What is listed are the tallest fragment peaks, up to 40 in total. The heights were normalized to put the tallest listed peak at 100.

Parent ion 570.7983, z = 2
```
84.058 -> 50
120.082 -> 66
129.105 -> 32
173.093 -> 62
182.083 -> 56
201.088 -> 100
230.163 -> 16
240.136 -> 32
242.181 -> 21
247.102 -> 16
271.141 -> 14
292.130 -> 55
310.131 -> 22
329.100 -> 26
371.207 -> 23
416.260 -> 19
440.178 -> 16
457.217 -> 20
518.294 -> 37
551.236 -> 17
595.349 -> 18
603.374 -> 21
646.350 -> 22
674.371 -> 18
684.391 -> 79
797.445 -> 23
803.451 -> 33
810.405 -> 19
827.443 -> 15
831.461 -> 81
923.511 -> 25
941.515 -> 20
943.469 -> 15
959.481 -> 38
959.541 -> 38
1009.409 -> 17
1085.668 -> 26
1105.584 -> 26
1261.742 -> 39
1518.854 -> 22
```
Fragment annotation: y1 at 182.083 | y2 at 310.131 | y3 at 457.217 | y6 at 827.443 | b2 at 201.088 | b6 at 684.391 | b7 at 831.461 | b8 at 959.541 | y2-H2O at 292.130 | y3-NH3 at 440.178 | y6-NH3 at 810.405 | y7-NH3 at 923.511 | b8-H2O at 941.515 | a2 at 173.093 | KELF internal at 518.294 | Imm-F at 120.082
Proposed peptides:
* AEIKELFQY, near certain, 99%
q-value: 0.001
From protein: Intraflagellar transport protein 46 homolog (IFT46, Q9NQC8)
Protein positions: 76-84
Organism: Homo sapiens
Measured neutral mass: 1139.582 Da

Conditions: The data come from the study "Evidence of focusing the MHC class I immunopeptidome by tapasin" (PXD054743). The sample is from Homo sapiens. Sample details: strain: LCL 721.220; material: B-lymphoblast cell line; genotype: HLA-B*44:05 W147A mutant with tapasin; extract: MHC class I immunoaffinity purified peptides, acid eluted; fraction: 3. The peptides were not produced by a protease digestion step. Spectrometer: TripleTOF 5600.